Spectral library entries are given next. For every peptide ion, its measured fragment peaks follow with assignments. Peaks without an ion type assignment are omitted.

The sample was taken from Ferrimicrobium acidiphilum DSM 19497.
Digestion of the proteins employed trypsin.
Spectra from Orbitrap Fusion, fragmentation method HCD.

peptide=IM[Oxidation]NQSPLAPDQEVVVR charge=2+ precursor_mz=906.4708
175.1191 6 y1
243.1100 6 int(NQ)
261.1269 7 b2
373.2534 7 y3
503.2334 14 b4
572.2513 7 b5-H2O
573.2299 7 b5-NH3
590.2618 20 b5
729.4327 8 y6
854.4078 7 b8-NH3
871.4410 16 b8
897.9617 7 prec-NH3^2+
941.5082 87 y8
1012.5471 26 y9
1125.6263 8 y10
1222.6807 100 y11
1309.7151 33 y12
1551.8220 10 y14
1552.8257 12 y14 isotope
Chance of being right: 99%

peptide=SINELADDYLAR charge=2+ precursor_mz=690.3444
173.1284 30 a2
175.1189 3 y1
201.1234 10 b2
216.0984 6 int(NE-CO)
226.0815 4 int(NE-H2O)
244.0928 21 int(NE)
246.1563 4 y2
315.1666 10 b3
357.1774 13 int(INE)
359.2429 5 y3
426.2009 4 b4-H2O
427.1839 5 b4-NH3
444.2102 18 b4
522.3057 11 y4
529.3012 3 a5
539.2811 2 b5-H2O
557.2939 5 b5
590.2863 3 y10^2+
637.3324 14 y5
681.8391 2 prec-NH3^2+
752.3600 38 y6
805.3936 2 y7-H2O
823.3980 100 y7
936.4810 66 y8
1047.5093 2 y9-H2O
1065.5237 24 y9
1179.5688 55 y10
Chance of being right: 99%

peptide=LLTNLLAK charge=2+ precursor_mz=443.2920
129.1020 6 y1-H2O
130.0865 5 y1-NH3
147.1123 7 y1
199.1803 72 a2
200.1391 3 y2-H2O
216.0979 14 int(TN)
218.1495 16 y2
227.1751 15 b2
329.1820 39 int(LTN)
331.2337 13 y3
341.2184 4 int(NLL)
377.7432 5 y7-H2O^2+
424.2535 4 b4-H2O
558.3639 11 y5
642.3873 4 y6-NH3
659.4097 100 y6
754.4821 9 y7-H2O
772.4938 32 y7
Chance of being right: 99%